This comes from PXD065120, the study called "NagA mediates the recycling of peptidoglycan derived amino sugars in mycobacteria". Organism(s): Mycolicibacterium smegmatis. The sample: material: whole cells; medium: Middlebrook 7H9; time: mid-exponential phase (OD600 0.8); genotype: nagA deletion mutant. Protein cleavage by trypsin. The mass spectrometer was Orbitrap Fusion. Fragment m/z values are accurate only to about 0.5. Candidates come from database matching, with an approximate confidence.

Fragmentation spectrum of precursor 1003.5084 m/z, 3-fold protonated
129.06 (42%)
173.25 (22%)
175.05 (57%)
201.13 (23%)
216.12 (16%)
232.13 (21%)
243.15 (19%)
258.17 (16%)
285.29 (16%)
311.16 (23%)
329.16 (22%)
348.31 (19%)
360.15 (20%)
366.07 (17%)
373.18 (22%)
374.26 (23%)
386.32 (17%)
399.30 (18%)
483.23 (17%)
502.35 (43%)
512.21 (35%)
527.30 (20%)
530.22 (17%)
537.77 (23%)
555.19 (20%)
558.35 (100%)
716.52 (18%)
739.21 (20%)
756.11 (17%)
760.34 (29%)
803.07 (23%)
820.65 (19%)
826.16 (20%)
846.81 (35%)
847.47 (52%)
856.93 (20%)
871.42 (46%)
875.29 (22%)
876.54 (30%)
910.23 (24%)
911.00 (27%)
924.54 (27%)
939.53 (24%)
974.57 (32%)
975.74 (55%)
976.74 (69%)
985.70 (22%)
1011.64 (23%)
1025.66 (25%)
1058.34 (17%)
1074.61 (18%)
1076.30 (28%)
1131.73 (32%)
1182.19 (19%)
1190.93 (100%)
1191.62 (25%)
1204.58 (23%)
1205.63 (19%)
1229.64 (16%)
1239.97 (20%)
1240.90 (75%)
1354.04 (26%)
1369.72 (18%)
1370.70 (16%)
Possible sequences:
1. GASSGGIVTQEAPIHVSNVMVVDSDGKPTR (0.99)
Formula: C126H210N38O45S
Calculated mass: 3007.5033 Da
Mass error: +0.0 ppm
Matched intensity: 40%
Cleavages seen: 17 of 29
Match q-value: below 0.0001
Measured neutral mass: 3007.503 Da
Peak assignments:
129.06 (42%) = b2
173.25 (22%) = ?
175.05 (57%) = y1
201.13 (23%) = ?
216.12 (16%) = b3
232.13 (21%) = ?
243.15 (19%) = ?
258.17 (16%) = y2-H2O
285.29 (16%) = ?
311.16 (23%) = ?
329.16 (22%) = ?
348.31 (19%) = ?
360.15 (20%) = b5
366.07 (17%) = ?
373.18 (22%) = y3
374.26 (23%) = ?
386.32 (17%) = ?
399.30 (18%) = ?
483.23 (17%) = ?
502.35 (43%) = ?
512.21 (35%) = b7-H2O
527.30 (20%) = ?
530.22 (17%) = b7
537.77 (23%) = ?
555.19 (20%) = ?
558.35 (100%) = y5
716.52 (18%) = ?
739.21 (20%) = ?
756.11 (17%) = ?
760.34 (29%) = y7
803.07 (23%) = ?
820.65 (19%) = ?
826.16 (20%) = ?
846.81 (35%) = ?
847.47 (52%) = ?
856.93 (20%) = ?
871.42 (46%) = y16 2+
875.29 (22%) = y8
876.54 (30%) = ?
910.23 (24%) = ?
911.00 (27%) = ?
924.54 (27%) = ?
939.53 (24%) = ?
974.57 (32%) = y9
975.74 (55%) = y18 2+
976.74 (69%) = ?
985.70 (22%) = ?
1011.64 (23%) = y19 2+
1025.66 (25%) = ?
1058.34 (17%) = ?
1074.61 (18%) = ?
1076.30 (28%) = y20 2+
1131.73 (32%) = ?
1182.19 (19%) = ?
1190.93 (100%) = y22 2+
1191.62 (25%) = ?
1204.58 (23%) = y11
1205.63 (19%) = y11 isotope
1229.64 (16%) = ?
1239.97 (20%) = ?
1240.90 (75%) = ?
1354.04 (26%) = y26 2+
1369.72 (18%) = ?
1370.70 (16%) = ?